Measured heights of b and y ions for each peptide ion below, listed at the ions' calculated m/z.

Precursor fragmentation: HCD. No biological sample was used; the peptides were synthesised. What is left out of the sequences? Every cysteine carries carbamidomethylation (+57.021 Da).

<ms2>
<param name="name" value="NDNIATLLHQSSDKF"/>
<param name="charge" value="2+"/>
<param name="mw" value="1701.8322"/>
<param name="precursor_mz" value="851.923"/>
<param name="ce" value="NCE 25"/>
<mz_array>166.086 230.077 294.181 344.120 409.208 457.204 496.240 528.241 583.272 623.825 629.289 680.367 705.336 711.331 737.388 742.373 769.384 794.902 848.390 855.457 961.474 992.516 1074.558 1120.575 1175.605 1207.607 1246.643 1359.727 1409.666</mz_array>
<intensity_array>3 50 27 68 7 55 12 19 23 10 11 6 5 22 58 13 30 13 63 8 43 17 30 13 60 10 100 11 16</intensity_array>
<ion>"y1" "b2" "y2" "b3" "y3" "b4" "y4" "b5" "y5" "y11 2+" "b6" "y12 2+" "b13 2+" "y6" "y13 2+" "b7" "b14 2+" "y14 2+" "y7" "b8" "y8" "b9" "y9" "b10" "y10" "b11" "y11" "y12" "b13"</ion>
</ms2>

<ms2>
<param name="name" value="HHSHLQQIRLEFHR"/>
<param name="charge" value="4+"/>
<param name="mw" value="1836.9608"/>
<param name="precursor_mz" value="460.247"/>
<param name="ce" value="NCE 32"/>
<mz_array>175.119 250.112 275.125 306.654 312.178 362.157 370.683 379.872 434.712 459.246 460.581 485.783 492.944 499.216 521.955 549.812 567.641 588.289 613.841 670.383 690.368 701.373 738.913 782.429</mz_array>
<intensity_array>64 23 24 3 3 10 12 4 3 13 7 12 5 31 15 48 27 5 100 56 5 3 26 27</intensity_array>
<ion>"y1" "b4 2+" "b2" "b5 2+" "y2" "b3" "b6 2+" "b9 3+" "b7 2+" "y3" "b11 3+" "y7 2+" "y11 3+" "b4" "y12 3+" "y8 2+" "y13 3+" "y4" "y9 2+" "y10 2+" "b11 2+" "y5" "y11 2+" "y12 2+"</ion>
</ms2>

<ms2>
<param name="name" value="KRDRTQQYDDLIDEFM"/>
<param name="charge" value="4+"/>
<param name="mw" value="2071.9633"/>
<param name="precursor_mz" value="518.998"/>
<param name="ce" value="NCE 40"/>
<mz_array>150.058 297.127 393.222 397.867 400.230 436.209 457.252 538.783 596.297 653.810 710.352 766.894 824.408 888.929</mz_array>
<intensity_array>34 8 3 2 3 2 6 2 21 100 19 4 21 7</intensity_array>
<ion>"y1" "y2" "b6 2+" "b9 3+" "b3" "b10 3+" "b7 2+" "b8 2+" "b9 2+" "b10 2+" "b11 2+" "b12 2+" "b13 2+" "b14 2+"</ion>
</ms2>

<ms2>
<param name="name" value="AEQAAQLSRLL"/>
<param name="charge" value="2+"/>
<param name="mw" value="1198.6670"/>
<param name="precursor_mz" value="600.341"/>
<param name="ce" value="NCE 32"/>
<mz_array>132.102 201.087 245.186 329.146 400.183 401.287 471.220 478.251 488.319 500.301 601.403 729.462 800.499 871.536 955.496 999.595</mz_array>
<intensity_array>5 35 8 44 24 13 12 6 52 4 59 76 100 86 13 41</intensity_array>
<ion>"y1" "b2" "y2" "b3" "b4" "y3" "b5" "b9 2+" "y4" "y9 2+" "y5" "y6" "y7" "y8" "b9" "y9"</ion>
</ms2>

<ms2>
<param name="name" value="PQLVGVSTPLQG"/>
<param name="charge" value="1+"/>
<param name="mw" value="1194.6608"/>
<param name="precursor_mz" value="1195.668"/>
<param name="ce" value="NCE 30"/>
<mz_array>204.098 226.119 339.203 414.235 438.271 495.293 515.282 594.361 681.393 758.404 782.441 1120.636</mz_array>
<intensity_array>16 55 100 63 51 46 19 51 12 10 15 8</intensity_array>
<ion>"y2" "b2" "b3" "y4" "b4" "b5" "y5" "b6" "b7" "y8" "b8" "b11"</ion>
</ms2>